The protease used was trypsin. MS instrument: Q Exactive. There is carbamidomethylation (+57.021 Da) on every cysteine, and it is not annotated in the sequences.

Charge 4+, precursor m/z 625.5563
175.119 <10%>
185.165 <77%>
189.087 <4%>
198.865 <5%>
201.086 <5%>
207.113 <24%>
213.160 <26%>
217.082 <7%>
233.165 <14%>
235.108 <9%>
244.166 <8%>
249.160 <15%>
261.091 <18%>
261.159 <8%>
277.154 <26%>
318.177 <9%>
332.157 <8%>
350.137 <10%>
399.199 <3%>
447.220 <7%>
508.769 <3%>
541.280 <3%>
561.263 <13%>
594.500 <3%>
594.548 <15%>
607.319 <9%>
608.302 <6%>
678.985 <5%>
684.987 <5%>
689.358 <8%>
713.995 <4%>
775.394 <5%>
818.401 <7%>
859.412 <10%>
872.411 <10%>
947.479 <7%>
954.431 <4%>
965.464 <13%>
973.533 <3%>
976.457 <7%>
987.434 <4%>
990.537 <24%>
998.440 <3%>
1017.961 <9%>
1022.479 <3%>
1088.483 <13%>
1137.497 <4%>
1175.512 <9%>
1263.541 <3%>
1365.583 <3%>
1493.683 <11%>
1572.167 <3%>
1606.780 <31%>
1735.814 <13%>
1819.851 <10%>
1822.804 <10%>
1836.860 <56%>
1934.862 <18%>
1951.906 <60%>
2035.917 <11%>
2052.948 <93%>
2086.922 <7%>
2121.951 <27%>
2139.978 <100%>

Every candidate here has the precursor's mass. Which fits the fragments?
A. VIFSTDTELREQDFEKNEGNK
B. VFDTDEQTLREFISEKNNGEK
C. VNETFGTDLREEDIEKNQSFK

Pick A, VIFSTDTELREQDFEKNEGNK. Number of matched b and y ions: 17 for A, 5 for B and 0 for C.

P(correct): 99%
Peak labels:
y2 261.159
y3 318.177
y4 447.220
y5 561.263
y6 689.358
y7 818.401
y8 965.464
y12 1493.683
y13 1606.780
y14 1735.814
y15 1836.860
y16 1951.906
y16^2 976.457
y17^3 684.987
y18 2139.978
y18^3 713.995
b2 213.160
y14-18^2 859.412
y15-17 1819.851
y16-17 1934.862
y17-17 2035.917
y17-18^2 1017.961
y18-18 2121.951
a2 185.165
int ST 189.087
int FS-28 207.113
int TD 217.082
int FS 235.108